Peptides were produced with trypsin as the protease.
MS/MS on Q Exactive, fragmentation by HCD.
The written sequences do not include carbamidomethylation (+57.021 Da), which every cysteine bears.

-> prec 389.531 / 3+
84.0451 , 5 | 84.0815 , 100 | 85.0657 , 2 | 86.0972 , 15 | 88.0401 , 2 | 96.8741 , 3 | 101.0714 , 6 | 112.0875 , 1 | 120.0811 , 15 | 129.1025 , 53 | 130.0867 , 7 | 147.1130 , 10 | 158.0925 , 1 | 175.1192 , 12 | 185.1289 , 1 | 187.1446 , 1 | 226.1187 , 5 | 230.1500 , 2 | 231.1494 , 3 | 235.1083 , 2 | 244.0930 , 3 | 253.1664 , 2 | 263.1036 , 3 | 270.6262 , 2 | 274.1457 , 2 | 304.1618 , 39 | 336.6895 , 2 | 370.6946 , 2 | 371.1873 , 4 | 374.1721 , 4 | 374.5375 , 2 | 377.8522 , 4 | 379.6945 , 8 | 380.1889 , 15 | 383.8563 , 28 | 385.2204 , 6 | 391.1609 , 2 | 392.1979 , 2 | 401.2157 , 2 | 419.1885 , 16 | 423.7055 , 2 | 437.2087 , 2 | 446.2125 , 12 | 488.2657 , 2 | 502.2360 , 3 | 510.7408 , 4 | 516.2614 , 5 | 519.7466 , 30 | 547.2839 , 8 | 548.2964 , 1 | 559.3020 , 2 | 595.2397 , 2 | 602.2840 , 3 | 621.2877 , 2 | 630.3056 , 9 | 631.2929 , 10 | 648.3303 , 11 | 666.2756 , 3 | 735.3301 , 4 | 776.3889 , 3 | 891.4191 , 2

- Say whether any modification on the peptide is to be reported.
  Nope.

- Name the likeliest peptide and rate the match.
  KFDQTKDER [confident, 99%]

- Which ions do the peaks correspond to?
  175.1192 y1, 304.1618 y2, 419.1885 y3, 547.2839 y4, 274.1457 y4^2+, 648.3303 y5, 776.3889 y6, 891.4191 y7, 446.2125 y7^2+, 519.7466 y8^2+, 158.0925 y1-NH3, 379.6945 y6-H2O^2+, 380.1889 y6-NH3^2+, 437.2087 y7-H2O^2+, 510.7408 y8-H2O^2+, 374.1721 b3-NH3, 423.7055 b7-NH3^2+, 383.8563 precursor-NH3^3+, 230.1500 TK internal, 235.1083 FD-CO internal, 244.0930 DQ internal, 263.1036 FD internal, 391.1609 FDQ internal, 84.0451 Imm-E-H2O, 84.0815 Imm-K-NH3, 88.0401 Imm-D, 101.0714 Imm-Q, 112.0875 Imm-R-NH3, 120.0811 Imm-F